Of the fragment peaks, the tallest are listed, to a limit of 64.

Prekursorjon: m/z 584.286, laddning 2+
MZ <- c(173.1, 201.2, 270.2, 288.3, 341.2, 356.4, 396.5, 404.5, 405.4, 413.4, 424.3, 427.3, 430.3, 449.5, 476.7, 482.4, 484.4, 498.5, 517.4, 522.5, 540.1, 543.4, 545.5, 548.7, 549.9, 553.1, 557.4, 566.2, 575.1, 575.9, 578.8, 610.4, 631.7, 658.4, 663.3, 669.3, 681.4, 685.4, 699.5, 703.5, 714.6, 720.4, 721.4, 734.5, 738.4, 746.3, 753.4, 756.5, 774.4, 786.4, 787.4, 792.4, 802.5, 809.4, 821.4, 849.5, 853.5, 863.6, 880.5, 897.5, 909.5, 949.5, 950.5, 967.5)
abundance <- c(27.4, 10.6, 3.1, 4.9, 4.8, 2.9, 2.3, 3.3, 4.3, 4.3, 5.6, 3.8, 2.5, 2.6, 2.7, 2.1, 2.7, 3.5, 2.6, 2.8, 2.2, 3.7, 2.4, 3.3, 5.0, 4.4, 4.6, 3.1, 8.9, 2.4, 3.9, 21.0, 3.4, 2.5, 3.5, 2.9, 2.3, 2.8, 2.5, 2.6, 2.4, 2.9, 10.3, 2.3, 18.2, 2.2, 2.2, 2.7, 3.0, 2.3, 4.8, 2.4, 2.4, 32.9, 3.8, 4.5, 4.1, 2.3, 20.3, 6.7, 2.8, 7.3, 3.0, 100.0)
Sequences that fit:
1. SISAAQGENYK (prob. 99%)
Modifications: none | Elemental formula: C49H78N14O19 | Calculated monoisotopic mass: 1166.5568 Da | Share of listed intensity explained: 66% | Bonds covered: 6 of 10 | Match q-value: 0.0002 | Neutral mass: 1166.557 Da
Assigned peaks: a2 173.1, b2 201.2, b3-H2O 270.2, b3 288.3, b4-H2O 341.2, y3 424.3, b5 430.3, precursor-H2O^2 575.1, y5 610.4, y6-H2O 720.4, y6-NH3 721.4, y6 738.4, y7-NH3 792.4, y7 809.4, y8 880.5, y9-H2O 949.5, y9 967.5

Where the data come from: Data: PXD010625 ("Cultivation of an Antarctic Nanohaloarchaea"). Conditions of this sample: run type: fraction series; organism: Candidatus Nanohaloarchaeum antarcticus with Halorubrum lacusprofundi (enrichment co-culture); material: cells (whole cell protein extract); extract: SDS-PAGE gel slice, in-gel trypsin digest; fraction: gel slice 52-95 kDa. Protein digestion was performed with trypsin. Instrument used: Orbitrap Fusion Lumos. MS2 resolution: low (0.5 m/z tolerance).